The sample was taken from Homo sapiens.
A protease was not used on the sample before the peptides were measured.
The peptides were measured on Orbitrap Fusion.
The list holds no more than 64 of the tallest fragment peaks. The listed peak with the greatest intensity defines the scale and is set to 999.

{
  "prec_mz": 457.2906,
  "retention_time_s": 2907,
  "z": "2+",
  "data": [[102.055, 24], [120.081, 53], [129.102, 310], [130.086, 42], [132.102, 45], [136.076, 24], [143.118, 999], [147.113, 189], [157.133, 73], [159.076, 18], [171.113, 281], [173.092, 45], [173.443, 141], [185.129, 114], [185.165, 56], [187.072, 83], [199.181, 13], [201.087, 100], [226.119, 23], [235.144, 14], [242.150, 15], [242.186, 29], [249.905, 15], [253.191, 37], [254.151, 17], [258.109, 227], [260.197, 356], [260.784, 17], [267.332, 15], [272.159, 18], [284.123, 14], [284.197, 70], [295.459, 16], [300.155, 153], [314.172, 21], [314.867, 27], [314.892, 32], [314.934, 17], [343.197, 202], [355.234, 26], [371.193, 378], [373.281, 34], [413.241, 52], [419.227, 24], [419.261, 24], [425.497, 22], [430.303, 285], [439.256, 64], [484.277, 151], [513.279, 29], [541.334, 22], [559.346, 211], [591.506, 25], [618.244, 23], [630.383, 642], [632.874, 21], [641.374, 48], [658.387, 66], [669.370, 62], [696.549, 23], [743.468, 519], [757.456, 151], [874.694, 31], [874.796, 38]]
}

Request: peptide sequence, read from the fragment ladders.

With m/z 457.2906 and charge 2+, the precursor has a neutral mass of 912.567 Da.

y-ion ladder, read starting at the C-terminus, from H2O plus a proton (19.018):
y1 147.113: +128.095 = K
y2 260.197: +113.084 = L/I
y3 373.281: +113.084 = L/I
y4 430.303: +57.022 = G
y5 559.346: +129.043 = E
y6 630.383: +71.037 = A
y7 743.468: +113.085 = L/I
Beyond the last y ion, up to the whole peptide (MH+): 170.11 = perhaps A + V, or G + L/I (order unknown)

b ions: N-terminus first, starting mass one proton (1.007):
b2 171.113: +170.106 = perhaps A + V, or G + L/I (order unknown)
b3 284.197: +113.084 = L/I
b4 355.234: +71.037 = A
b5 484.277: +129.043 = E

Reading, N- to C-terminus: <gap 170.106>LAEGLLK (unresolved stretches are given as masses). L = Leu or Ile.

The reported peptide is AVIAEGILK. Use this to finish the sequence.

The gap of 170.106 is AV, calculated 170.106.
Peptide mass: 912.564 Da (calculated).

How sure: 0.99
Assigned peaks: 102.055 is immonium E, 129.102 is y1-H2O, 130.086 is y1-NH3, 143.118 is a2, 147.113 is y1, 157.133 is int. IA-CO, 159.076 is int. EG-CO, 171.113 is b2, 173.092 is int. AE-CO, 185.129 is int. IA, 187.072 is int. EG, 201.087 is int. AE, 242.186 is y2-H2O, 258.109 is int. AEG, 260.197 is y2, 284.197 is b3, 300.155 is int. EGI, 314.172 is int. IAE, 355.234 is b4, 371.193 is int. IAEG, 373.281 is y3, 413.241 is int. VIAE, 430.303 is y4, 484.277 is b5, 541.334 is y5-H2O, 559.346 is y5, 630.383 is y6, 743.468 is y7